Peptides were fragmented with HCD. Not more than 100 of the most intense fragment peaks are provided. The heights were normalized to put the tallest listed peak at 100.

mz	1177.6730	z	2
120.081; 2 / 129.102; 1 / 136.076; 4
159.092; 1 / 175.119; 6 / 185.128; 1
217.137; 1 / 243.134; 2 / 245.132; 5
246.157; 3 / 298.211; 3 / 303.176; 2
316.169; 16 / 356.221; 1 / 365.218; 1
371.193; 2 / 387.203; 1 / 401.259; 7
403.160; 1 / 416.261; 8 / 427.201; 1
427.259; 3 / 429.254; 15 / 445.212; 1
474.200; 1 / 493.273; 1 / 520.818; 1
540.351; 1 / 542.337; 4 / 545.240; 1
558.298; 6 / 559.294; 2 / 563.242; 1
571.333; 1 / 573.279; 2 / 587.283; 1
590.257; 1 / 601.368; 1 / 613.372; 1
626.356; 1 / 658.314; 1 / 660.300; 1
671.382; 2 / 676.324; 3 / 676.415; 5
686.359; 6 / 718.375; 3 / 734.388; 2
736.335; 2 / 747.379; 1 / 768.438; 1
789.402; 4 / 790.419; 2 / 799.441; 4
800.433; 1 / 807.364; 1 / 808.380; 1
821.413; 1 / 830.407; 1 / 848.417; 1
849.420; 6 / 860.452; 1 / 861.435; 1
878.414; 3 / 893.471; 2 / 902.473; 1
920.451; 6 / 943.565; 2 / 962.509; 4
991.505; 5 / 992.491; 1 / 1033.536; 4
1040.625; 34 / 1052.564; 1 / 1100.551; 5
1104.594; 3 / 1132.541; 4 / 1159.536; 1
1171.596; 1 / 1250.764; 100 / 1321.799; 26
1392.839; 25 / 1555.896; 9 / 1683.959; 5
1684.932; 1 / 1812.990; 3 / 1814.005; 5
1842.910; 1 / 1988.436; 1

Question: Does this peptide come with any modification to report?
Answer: None to report.

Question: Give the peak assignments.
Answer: 1250.764 y12 | 1040.625 y10 | 1321.799 y13 | 1392.839 y14 | 316.169 b3 | 429.254 b4 | 1555.896 y15 | 416.261 y4 | 401.259 a4 | 175.119 y1 | 676.415 y6 | 1814.005 y17 M+1 | 1683.959 y16 | 245.132 b2 | 1033.536 b9 | 962.509 b8 | 542.337 b5 | 136.076 Imm-Y | 799.441 b7 | 298.211 internal ALI | 246.157 y2 | 1812.990 y17 | 427.259 internal ALIE | 371.193 internal IEQ | 671.382 b6 | 943.565 y9 | 120.081 Imm-F | 243.134 internal IE | 365.218 internal PPAV | 217.137 a2 | 185.128 internal AL

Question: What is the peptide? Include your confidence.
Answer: IMALIEQYAAPLPPAVFLGLAR (prob. 0.99)

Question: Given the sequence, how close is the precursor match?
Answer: Error in ppm: +3.5 (calculated m/z 1177.6689).